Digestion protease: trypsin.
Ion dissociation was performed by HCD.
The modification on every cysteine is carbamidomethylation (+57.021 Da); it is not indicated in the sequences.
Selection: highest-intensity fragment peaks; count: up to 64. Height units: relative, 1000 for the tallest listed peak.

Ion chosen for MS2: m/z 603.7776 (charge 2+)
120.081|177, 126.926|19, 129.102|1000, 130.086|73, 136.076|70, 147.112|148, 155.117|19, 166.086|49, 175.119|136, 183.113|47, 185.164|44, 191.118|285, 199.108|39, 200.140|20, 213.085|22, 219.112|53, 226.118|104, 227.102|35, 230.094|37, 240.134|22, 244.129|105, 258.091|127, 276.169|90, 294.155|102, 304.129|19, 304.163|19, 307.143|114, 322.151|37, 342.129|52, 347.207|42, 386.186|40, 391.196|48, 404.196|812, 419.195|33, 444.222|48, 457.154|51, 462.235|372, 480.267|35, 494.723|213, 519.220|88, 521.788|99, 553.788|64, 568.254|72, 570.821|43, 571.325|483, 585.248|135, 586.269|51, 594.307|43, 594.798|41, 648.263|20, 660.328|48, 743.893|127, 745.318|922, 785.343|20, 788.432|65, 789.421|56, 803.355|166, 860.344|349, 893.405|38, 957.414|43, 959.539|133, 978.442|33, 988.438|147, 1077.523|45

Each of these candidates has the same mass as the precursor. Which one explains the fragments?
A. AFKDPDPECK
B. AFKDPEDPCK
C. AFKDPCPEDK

Result: B, AFKDPEDPCK.

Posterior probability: 99%
Fragment annotation: 120.081 F immonium; 129.102 y1-H2O; 130.086 y1-NH3; 147.112 y1; 191.118 a2; 199.108 PE-CO internal; 213.085 DP internal; 219.112 b2; 227.102 PE internal; 230.094 PC-CO internal; 244.129 KD internal; 258.091 PC internal; 276.169 FK internal; 307.143 y2; 342.129 DPE internal; 347.207 b3; 386.186 y3-H2O; 391.196 FKD internal; 404.196 y3; 444.222 b4-H2O; 457.154 DPED internal; 462.235 b4; 494.723 y8++; 519.220 y4; 568.254 y9++; 648.263 y5; 745.318 y6; 785.343 b7-H2O; 803.355 b7; 860.344 y7; 988.438 y8